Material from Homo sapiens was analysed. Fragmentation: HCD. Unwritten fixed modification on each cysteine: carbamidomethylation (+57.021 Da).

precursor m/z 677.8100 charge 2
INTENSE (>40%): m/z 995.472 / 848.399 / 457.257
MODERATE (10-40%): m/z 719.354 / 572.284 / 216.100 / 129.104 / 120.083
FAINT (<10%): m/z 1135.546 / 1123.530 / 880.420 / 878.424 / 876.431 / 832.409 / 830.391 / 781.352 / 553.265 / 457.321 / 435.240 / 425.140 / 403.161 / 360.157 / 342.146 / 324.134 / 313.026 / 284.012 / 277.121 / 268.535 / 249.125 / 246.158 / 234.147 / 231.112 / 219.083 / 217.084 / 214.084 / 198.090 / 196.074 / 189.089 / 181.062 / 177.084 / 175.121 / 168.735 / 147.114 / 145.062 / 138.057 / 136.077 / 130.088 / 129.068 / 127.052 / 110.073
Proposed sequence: GSSQFEFDPNAR
Confidence: high, 99%
Modifications: none; Molecular formula: C58H83N17O21; Monoisotopic mass: 1353.5949 Da; Explained intensity: 73%; Protein: Stromelysin-2 (MMP10, P09238); Organism: Homo sapiens; Observed mass: 1353.605 Da; Stretches of unproven order: G1-S2, P9-N10
Explained peaks: y1 at 175.121; y2 at 246.158; y4 at 457.257; y5 at 572.284; y6 at 719.354; y7 at 848.399; y8 at 995.472; y9 at 1123.530; b2 at 145.062; b4 at 360.157; y7-H2O at 830.391; y9-H2O++ at 553.265; b2-H2O at 127.052; b3-H2O at 214.084; b4-H2O at 342.146; internal SQ-H2O at 198.090; internal SQ at 216.100; internal FE-CO at 249.125; internal FE at 277.121; F immonium at 120.083